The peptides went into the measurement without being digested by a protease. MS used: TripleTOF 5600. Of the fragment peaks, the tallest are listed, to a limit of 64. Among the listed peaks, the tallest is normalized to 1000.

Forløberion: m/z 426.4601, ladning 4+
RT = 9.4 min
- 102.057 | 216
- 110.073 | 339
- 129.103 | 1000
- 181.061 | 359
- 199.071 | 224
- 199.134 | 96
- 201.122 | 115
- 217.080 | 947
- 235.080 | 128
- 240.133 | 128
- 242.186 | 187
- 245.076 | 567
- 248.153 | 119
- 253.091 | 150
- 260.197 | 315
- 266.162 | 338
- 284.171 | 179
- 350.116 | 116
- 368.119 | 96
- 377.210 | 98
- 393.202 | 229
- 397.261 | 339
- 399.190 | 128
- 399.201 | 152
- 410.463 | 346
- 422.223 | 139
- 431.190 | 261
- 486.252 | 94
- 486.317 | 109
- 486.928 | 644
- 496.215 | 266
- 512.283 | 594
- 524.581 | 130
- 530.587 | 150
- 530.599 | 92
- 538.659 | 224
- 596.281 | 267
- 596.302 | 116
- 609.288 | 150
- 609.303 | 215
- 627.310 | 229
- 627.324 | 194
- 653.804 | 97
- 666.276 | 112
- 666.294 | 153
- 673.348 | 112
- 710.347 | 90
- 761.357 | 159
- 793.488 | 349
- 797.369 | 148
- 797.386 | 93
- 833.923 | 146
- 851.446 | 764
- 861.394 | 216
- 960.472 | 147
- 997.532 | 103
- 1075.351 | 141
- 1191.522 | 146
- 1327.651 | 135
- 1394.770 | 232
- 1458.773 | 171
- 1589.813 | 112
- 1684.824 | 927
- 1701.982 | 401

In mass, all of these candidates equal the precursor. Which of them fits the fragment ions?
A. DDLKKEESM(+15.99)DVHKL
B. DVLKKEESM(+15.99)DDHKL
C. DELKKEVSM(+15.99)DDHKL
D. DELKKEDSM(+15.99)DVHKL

Option C: DELKKEVSM(+15.99)DDHKL. b and y ions matched: 5 for A, 11 for B, 18 for C and 12 for D.

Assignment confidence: confident, 99%
Peak labels:
mz,ion
102.057,imm. E
110.073,imm. H
199.134,y3++
217.080,a2
242.186,y2-H2O
245.076,b2
253.091,int DH
260.197,y2
266.162,int HK
368.119,int DDH
397.261,y3
399.190,y7-CH4SO++
410.463,precursor-CH4SO++++
422.223,precursor-NH3++++
431.190,y7++
486.252,b4
486.928,y12+++
496.215,int DDHK
512.283,y4
524.581,b13+++
596.281,b10++
609.288,y10++
609.303,y5-H2O
627.310,y5
653.804,b11++
673.348,y11++
710.347,y6-CH4SO
797.386,y7-CH4SO
861.394,y7
960.472,y8
1191.522,b10
1327.651,y11-H2O
1394.770,y12-CH4SO
1458.773,y12